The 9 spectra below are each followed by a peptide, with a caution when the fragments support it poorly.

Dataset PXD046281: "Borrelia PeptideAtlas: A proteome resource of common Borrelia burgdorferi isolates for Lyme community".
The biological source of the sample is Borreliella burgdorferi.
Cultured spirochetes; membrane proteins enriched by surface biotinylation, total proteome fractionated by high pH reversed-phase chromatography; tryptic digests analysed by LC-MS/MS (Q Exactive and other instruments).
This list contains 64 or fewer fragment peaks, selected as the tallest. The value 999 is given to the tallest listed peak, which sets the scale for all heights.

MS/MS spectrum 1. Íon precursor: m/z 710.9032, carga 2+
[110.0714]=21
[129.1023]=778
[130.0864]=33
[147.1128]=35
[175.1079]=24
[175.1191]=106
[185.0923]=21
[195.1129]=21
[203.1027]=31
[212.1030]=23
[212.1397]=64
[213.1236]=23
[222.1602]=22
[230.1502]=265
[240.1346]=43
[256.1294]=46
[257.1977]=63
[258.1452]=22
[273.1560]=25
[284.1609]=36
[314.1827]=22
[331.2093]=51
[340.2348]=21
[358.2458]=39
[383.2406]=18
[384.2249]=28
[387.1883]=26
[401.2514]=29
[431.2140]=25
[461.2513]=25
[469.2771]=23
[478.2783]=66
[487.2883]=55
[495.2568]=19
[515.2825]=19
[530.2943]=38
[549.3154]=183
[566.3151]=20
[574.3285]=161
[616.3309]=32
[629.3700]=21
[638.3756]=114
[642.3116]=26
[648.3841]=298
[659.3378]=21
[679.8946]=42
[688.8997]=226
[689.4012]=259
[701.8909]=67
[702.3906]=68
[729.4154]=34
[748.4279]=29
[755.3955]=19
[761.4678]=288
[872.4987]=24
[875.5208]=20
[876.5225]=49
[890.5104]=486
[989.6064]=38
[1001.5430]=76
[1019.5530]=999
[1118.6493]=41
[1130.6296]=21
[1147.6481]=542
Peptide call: (ac)-TKKEEIVAFGVR selected as M+2 (0.90)
Fragment annotation: 175.1191 -> y1; 331.2093 -> y3; 478.2783 -> y4; 549.3154 -> y5; 648.3841 -> y6; 761.4678 -> y7; 890.5104 -> y8; 1019.5530 -> y9; 1147.6481 -> y10; 574.3285 -> y10²⁺; 638.3756 -> y11²⁺; 314.1827 -> y3-NH3; 461.2513 -> y4-NH3; 872.4987 -> y8-H2O; 1001.5430 -> y9-H2O; 1130.6296 -> y10-NH3; 629.3700 -> y11-H2O²⁺; 230.1502 -> KE-CO internal; 240.1346 -> KE-H2O internal; 257.1977 -> KK internal; 258.1452 -> KE internal; 387.1883 -> KEE internal; 515.2825 -> KKEE internal

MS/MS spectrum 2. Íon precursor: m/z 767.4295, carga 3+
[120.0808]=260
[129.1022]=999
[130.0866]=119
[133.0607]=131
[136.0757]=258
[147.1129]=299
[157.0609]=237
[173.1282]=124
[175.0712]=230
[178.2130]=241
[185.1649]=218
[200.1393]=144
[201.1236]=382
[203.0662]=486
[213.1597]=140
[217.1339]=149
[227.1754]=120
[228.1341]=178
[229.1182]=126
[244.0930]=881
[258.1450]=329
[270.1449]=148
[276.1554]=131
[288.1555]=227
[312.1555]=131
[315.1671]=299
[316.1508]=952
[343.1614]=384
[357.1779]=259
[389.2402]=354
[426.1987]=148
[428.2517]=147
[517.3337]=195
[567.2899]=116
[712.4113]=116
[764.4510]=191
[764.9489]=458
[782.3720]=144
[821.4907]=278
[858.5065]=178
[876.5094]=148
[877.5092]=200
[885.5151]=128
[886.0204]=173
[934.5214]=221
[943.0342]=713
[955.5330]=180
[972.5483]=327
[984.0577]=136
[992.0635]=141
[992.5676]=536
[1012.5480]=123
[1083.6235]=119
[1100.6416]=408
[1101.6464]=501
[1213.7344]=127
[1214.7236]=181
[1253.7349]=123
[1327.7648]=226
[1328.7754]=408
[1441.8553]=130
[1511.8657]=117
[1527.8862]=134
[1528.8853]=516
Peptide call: SDIVDQISLN(deam)IKNNNLKLEK selected as M+1 (0.85)
Fragment annotation: 147.1129 -> y1; 276.1554 -> y2; 389.2402 -> y3; 517.3337 -> y4; 858.5065 -> y7; 972.5483 -> y8; 1100.6416 -> y9; 1213.7344 -> y10; 1328.7754 -> y11; 1441.8553 -> y12; 1528.8853 -> y13; 764.9489 -> y13²⁺; 821.4907 -> y14²⁺; 885.5151 -> y15²⁺; 943.0342 -> y16²⁺; 992.5676 -> y17²⁺; 203.0662 -> b2; 316.1508 -> b3; 1012.5480 -> b18²⁺; 129.1022 -> y1-H2O; 130.0866 -> y1-NH3; 258.1450 -> y2-H2O; 955.5330 -> y8-NH3; 1083.6235 -> y9-NH3; 712.4113 -> y12-H2O²⁺; 1511.8657 -> y13-NH3; 876.5094 -> y15-H2O²⁺; 934.5214 -> y16-NH3²⁺; 984.0577 -> y17-NH3²⁺; 175.0712 -> a2; 288.1555 -> a3; 173.1282 -> IS-CO internal; 185.1649 -> IV-CO internal; 200.1393 -> NL-CO internal; 201.1236 -> IS internal; 213.1597 -> IV internal; 228.1341 -> NL internal; 229.1182 -> DI internal; 244.0930 -> DQ internal; 343.1614 -> VDQ internal; 357.1779 -> DQI internal; 886.0204 -> y15²⁺ M+1; 1101.6464 -> y9 M+1; 1214.7236 -> y10 M+1

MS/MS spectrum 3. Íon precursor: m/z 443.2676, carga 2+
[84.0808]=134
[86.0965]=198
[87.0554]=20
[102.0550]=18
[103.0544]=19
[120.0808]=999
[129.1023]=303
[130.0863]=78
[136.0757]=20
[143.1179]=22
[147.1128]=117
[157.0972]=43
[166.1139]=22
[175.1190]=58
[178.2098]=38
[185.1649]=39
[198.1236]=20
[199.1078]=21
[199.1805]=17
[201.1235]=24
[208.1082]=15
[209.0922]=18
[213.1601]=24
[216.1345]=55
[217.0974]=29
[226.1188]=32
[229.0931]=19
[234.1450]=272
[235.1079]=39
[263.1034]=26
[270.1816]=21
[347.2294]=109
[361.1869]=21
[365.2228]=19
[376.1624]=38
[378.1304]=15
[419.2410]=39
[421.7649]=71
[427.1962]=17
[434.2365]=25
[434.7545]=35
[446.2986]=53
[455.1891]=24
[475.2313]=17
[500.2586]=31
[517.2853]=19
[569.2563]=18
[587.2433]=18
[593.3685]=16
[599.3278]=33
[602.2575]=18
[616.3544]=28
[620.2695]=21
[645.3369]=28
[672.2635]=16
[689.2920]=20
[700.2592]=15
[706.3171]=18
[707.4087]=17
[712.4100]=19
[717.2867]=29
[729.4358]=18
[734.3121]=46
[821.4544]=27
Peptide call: none found

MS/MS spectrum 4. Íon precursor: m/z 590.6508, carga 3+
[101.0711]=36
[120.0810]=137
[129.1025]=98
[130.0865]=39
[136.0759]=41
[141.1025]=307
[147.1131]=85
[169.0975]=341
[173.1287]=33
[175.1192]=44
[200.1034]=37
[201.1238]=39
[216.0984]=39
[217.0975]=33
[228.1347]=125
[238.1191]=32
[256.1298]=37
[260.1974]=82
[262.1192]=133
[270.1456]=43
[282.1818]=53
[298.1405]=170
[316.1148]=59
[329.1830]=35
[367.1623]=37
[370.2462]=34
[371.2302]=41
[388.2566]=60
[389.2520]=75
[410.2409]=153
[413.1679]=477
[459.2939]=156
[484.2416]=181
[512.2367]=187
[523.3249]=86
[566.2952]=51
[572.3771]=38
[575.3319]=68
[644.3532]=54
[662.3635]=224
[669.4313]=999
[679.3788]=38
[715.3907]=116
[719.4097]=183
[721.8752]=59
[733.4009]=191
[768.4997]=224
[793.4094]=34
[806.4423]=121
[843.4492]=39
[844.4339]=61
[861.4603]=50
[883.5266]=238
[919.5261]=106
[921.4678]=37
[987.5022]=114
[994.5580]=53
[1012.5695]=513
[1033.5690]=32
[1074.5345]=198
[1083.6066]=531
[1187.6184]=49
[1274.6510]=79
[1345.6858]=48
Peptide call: (ac)-M(ox)GVEIPAEDVPIAQLK selected as M+2 (0.90)
Fragment annotation: 147.1131 -> y1; 260.1974 -> y2; 388.2566 -> y3; 459.2939 -> y4; 572.3771 -> y5; 669.4313 -> y6; 768.4997 -> y7; 883.5266 -> y8; 1012.5695 -> y9; 1083.6066 -> y10; 129.1025 -> y1-H2O; 130.0865 -> y1-NH3; 370.2462 -> y3-H2O; 371.2302 -> y3-NH3; 994.5580 -> y9-H2O; 282.1818 -> IPA internal; 298.1405 -> PAE internal; 316.1148 -> AED internal; 410.2409 -> PIAQ internal; 413.1679 -> PAED internal; 512.2367 -> PAEDV internal; 523.3249 -> PIAQL internal; 101.0711 -> Imm-Q

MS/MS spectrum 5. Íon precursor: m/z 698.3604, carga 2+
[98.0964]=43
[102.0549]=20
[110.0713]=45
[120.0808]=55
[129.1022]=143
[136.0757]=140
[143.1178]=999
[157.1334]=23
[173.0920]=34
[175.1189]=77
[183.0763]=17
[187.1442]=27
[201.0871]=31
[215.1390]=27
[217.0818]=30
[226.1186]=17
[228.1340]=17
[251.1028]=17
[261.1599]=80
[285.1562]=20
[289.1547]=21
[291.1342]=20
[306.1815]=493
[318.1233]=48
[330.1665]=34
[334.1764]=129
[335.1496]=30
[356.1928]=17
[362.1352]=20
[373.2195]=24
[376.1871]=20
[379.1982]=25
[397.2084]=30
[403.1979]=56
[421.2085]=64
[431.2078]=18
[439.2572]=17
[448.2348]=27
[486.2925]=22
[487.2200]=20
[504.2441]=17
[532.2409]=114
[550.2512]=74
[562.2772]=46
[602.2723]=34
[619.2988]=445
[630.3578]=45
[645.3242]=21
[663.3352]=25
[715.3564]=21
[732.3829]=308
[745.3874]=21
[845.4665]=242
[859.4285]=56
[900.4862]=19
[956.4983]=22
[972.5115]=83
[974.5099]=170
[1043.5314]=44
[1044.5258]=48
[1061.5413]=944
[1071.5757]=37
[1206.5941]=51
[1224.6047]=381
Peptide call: no reliable match

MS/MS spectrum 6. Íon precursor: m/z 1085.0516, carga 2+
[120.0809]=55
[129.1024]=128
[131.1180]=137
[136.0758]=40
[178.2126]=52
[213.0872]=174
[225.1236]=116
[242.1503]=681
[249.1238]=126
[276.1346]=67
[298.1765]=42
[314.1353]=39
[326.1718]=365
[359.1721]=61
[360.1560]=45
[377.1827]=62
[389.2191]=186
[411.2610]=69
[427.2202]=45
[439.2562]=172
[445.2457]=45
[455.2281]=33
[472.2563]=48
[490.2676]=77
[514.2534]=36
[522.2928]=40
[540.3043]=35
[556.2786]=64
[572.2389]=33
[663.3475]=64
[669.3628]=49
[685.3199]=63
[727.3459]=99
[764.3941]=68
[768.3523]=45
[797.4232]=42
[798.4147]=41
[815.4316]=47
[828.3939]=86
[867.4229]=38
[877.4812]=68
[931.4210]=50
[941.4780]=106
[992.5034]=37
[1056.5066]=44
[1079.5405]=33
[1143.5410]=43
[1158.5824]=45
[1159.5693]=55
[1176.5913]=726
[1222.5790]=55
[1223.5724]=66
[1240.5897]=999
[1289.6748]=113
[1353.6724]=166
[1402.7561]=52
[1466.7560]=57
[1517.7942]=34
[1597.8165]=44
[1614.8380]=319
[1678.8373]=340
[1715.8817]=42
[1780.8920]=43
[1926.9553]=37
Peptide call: IQFTPDLLPSDLTGNM(ox)VYK selected as M+1 (0.99)
Fragment annotation: 556.2786 -> y4; 727.3459 -> y6; 828.3939 -> y7; 941.4780 -> y8; 1056.5066 -> y9; 1143.5410 -> y10; 1240.5897 -> y11; 1353.6724 -> y12; 1466.7560 -> y13; 1678.8373 -> y15; 1926.9553 -> y17; 242.1503 -> b2; 389.2191 -> b3; 490.2676 -> b4; 815.4316 -> b7; 129.1024 -> y1-H2O; 663.3475 -> y6-CH4SO; 764.3941 -> y7-CH4SO; 877.4812 -> y8-CH4SO; 992.5034 -> y9-CH4SO; 1079.5405 -> y10-CH4SO; 1176.5913 -> y11-CH4SO; 1222.5790 -> y11-H2O; 1223.5724 -> y11-NH3; 1289.6748 -> y12-CH4SO; 1402.7561 -> y13-CH4SO; 1517.7942 -> y14-CH4SO; 1614.8380 -> y15-CH4SO; 1715.8817 -> y16-CH4SO; 225.1236 -> b2-NH3; 472.2563 -> b4-H2O; 685.3199 -> b6-NH3; 797.4232 -> b7-H2O; 213.0872 -> PD internal; 249.1238 -> FT internal; 276.1346 -> QF internal; 298.1765 -> LPS internal; 314.1353 -> TPD internal; 326.1718 -> PDL internal; 359.1721 -> QFT-H2O internal; 377.1827 -> QFT internal; 411.2610 -> LLPS internal; 427.2202 -> TPDL internal; 439.2562 -> PDLL internal; 514.2534 -> PSDLT internal; 120.0809 -> Imm-F; 136.0758 -> Imm-Y; 798.4147 -> b7-H2O M+1

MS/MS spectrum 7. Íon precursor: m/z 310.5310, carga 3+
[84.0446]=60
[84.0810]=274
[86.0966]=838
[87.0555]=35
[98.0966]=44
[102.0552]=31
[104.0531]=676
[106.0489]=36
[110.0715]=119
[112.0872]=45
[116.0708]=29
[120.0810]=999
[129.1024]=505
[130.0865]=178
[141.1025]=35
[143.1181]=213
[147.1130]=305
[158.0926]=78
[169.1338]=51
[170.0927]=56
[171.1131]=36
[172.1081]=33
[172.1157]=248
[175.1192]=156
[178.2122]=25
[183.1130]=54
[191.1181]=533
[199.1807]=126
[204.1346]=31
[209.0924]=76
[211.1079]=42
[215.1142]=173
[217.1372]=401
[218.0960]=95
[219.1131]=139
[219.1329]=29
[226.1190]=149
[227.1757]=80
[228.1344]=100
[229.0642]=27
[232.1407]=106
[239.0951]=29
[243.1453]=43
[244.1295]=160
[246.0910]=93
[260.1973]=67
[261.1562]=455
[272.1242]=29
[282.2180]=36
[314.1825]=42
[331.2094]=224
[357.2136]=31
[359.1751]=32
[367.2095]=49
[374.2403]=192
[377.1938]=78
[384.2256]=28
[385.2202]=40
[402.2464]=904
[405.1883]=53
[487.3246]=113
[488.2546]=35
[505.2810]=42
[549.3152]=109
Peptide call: KN(deam)AKLNLK (0.98)
Fragment annotation: 147.1130 -> y1; 260.1973 -> y2; 374.2403 -> y3; 487.3246 -> y4; 244.1295 -> b2; 129.1024 -> y1-H2O; 130.0865 -> y1-NH3; 357.2136 -> y3-NH3; 226.1190 -> b2-H2O; 84.0810 -> Imm-K-NH3; 86.0966 -> Imm-L/I; 87.0555 -> Imm-N

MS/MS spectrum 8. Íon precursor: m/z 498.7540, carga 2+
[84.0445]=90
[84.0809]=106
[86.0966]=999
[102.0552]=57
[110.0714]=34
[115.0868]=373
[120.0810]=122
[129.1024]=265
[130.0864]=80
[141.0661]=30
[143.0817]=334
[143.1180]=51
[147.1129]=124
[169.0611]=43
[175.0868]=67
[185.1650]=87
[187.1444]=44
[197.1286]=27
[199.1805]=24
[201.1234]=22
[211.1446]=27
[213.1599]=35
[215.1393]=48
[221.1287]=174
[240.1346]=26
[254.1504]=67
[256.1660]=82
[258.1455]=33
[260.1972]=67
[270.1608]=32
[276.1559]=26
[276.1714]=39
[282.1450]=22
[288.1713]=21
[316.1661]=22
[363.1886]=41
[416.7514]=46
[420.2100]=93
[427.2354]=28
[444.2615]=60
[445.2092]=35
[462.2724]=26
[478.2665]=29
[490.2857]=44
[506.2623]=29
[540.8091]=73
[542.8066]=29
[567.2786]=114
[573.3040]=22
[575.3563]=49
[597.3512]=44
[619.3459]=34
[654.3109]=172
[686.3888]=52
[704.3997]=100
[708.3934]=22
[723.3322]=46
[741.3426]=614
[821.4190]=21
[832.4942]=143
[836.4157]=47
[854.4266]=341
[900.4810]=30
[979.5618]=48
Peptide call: (ac)-VLSSFGSEK selected as M+1 (0.90)
Fragment annotation: 147.1129 -> y1; 276.1559 -> y2; 363.1886 -> y3; 420.2100 -> y4; 567.2786 -> y5; 654.3109 -> y6; 741.3426 -> y7; 854.4266 -> y8; 129.1024 -> y1-H2O; 130.0864 -> y1-NH3; 258.1455 -> y2-H2O; 723.3322 -> y7-H2O; 836.4157 -> y8-H2O; 201.1234 -> LS internal; 84.0445 -> Imm-E-H2O; 84.0809 -> Imm-K-NH3; 86.0966 -> Imm-L/I; 102.0552 -> Imm-E; 120.0810 -> Imm-F

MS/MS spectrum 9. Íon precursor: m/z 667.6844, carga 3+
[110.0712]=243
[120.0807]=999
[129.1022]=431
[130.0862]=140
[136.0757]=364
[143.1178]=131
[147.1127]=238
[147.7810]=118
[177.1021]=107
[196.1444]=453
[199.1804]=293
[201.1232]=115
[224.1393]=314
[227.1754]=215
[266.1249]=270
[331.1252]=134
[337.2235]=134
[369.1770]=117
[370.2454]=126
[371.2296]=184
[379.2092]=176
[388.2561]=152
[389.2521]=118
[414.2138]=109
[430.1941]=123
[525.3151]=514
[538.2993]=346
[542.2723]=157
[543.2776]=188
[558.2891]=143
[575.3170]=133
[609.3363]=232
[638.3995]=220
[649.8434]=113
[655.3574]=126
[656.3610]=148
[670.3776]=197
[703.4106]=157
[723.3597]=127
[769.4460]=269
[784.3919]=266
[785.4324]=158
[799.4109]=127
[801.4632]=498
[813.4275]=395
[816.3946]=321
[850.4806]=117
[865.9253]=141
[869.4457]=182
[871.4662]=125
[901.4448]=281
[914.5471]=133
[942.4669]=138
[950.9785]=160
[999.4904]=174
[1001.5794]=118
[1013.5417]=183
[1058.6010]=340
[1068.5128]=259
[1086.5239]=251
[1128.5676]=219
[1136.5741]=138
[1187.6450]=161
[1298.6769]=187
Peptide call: VVAVGEM(ox)GLDYFKADNKK selected as M+1 (0.90)
Fragment annotation: 147.1127 -> y1; 389.2521 -> y3; 575.3170 -> y5; 703.4106 -> y6; 850.4806 -> y7; 1013.5417 -> y8; 1128.5676 -> y9; 1298.6769 -> y11; 649.8434 -> y11²⁺; 723.3597 -> y12²⁺; 816.3946 -> y14²⁺; 865.9253 -> y15²⁺; 901.4448 -> y16²⁺; 950.9785 -> y17²⁺; 129.1022 -> y1-H2O; 130.0862 -> y1-NH3; 558.2891 -> y5-NH3; 784.3919 -> y14-CH4SO²⁺; 869.4457 -> y16-CH4SO²⁺; 942.4669 -> y17-NH3²⁺; 120.0807 -> Imm-F; 136.0757 -> Imm-Y